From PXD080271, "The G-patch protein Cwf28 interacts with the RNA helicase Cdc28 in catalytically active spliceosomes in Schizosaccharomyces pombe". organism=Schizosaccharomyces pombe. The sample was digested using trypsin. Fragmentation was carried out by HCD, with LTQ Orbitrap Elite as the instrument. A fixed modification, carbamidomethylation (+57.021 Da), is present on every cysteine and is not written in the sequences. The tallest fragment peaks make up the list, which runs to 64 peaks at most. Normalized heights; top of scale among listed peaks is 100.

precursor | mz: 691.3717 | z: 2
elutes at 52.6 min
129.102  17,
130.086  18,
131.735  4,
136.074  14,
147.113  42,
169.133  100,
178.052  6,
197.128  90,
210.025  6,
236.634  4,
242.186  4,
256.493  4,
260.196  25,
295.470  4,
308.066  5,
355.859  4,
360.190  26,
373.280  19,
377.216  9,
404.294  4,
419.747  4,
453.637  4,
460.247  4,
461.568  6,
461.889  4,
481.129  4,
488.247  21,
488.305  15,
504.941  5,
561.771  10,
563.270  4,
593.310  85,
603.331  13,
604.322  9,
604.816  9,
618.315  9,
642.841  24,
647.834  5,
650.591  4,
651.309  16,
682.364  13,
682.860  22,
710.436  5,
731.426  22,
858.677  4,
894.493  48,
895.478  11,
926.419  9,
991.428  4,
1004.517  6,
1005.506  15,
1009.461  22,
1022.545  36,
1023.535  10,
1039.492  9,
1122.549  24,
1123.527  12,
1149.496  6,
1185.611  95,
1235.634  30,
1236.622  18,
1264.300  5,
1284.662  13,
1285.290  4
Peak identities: 129.10 -> y1-H2O; 130.09 -> y1-NH3; 136.07 -> imm(Y); 147.11 -> y1; 169.13 -> a2; 197.13 -> b2; 242.19 -> y2-H2O; 260.20 -> y2; 360.19 -> b3; 373.28 -> y3; 488.25 -> b4; 488.31 -> y4; 561.77 -> b9++; 593.31 -> y9++; 603.33 -> y5; 618.32 -> b10++; 642.84 -> y10++; 651.31 -> b5; 682.36 -> p-H2O++; 682.86 -> p-NH3++; 731.43 -> y6; 894.49 -> y7; 1005.51 -> y8-NH3; 1009.46 -> b8; 1022.55 -> y8; 1122.55 -> b9; 1185.61 -> y9; 1235.63 -> b10; 1284.66 -> y10
Potential peptides:
- PVYQYKDDLLK - very high
Mods: none
Elemental formula: C65H100N14O19
Backbone bonds with an ion: 10 of 10
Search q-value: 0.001
Protein match: Pre-mRNA-splicing factor ATP-dependent RNA helicase-like protein cdc28 (cdc28, Q10752)
Species: Schizosaccharomyces pombe
Cleavage: one end was not made by the enzyme
Order not fixed by the main ion series: none